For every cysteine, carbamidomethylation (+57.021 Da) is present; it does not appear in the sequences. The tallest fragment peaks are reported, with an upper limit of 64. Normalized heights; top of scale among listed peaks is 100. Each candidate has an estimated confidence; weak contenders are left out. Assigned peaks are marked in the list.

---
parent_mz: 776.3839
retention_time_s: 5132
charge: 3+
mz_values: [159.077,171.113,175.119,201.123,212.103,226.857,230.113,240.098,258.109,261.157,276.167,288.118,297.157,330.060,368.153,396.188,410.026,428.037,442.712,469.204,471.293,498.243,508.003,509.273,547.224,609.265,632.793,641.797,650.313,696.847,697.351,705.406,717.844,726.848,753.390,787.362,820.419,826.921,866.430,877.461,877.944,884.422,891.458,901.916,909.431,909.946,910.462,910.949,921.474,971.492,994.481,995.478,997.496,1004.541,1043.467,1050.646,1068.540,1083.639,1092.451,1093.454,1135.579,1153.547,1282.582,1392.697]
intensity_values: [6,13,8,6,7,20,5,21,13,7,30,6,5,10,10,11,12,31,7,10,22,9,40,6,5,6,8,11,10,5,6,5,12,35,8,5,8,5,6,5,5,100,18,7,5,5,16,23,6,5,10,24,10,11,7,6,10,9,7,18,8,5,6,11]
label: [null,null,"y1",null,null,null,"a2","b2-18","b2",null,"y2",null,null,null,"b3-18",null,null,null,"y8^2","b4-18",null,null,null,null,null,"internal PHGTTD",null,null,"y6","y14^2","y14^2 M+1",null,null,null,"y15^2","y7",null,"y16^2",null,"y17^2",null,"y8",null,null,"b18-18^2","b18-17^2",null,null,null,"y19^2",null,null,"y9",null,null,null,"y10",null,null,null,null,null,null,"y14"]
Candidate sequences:
- EQQTSTFLGN[Ammonia-loss]GIAIPHGTTDTR [0.70]
Measured neutral mass: 2326.130 Da

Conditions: The biological source of the sample is Escherichia coli. Recorded for this sample: material: cells. Digestion: trypsin. Tandem mass spectra were obtained by HCD.